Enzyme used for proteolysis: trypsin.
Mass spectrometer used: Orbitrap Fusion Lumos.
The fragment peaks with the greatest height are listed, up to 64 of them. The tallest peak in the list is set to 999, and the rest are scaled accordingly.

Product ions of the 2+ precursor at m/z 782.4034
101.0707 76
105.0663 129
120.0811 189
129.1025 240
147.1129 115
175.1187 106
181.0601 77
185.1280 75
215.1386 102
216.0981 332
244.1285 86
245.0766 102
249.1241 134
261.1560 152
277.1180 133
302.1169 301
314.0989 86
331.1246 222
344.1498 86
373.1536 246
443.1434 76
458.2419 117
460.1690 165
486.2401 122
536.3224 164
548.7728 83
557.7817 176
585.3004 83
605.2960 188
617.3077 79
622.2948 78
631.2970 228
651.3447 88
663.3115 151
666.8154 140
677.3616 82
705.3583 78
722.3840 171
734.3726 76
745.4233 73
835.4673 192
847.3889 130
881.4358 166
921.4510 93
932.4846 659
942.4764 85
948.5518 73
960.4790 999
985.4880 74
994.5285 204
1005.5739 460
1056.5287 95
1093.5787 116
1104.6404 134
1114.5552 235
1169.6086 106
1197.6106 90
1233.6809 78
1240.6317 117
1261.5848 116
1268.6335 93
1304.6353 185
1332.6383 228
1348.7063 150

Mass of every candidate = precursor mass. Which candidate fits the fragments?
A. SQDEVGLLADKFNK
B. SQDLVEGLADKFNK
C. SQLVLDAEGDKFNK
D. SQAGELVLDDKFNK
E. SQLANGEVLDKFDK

A, SQDEVGLLADKFNK. Matches (b and y ions) = 14 for A, 10 for B, 6 for C, 7 for D and 3 for E.

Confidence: 0.99
Annotation:
immonium Q	101.0707
immonium F	120.0811
y1-H2O	129.1025
y1	147.1129
b2	216.0981
y2-NH3	244.1285
y2	261.1560
b3-NH3	314.0989
b3	331.1246
b4-NH3	443.1434
b4	460.1690
y4	536.3224
y5	651.3447
y6-NH3	705.3583
y6	722.3840
y7	835.4673
y8	948.5518
y9	1005.5739
y10	1104.6404
y11	1233.6809
y12	1348.7063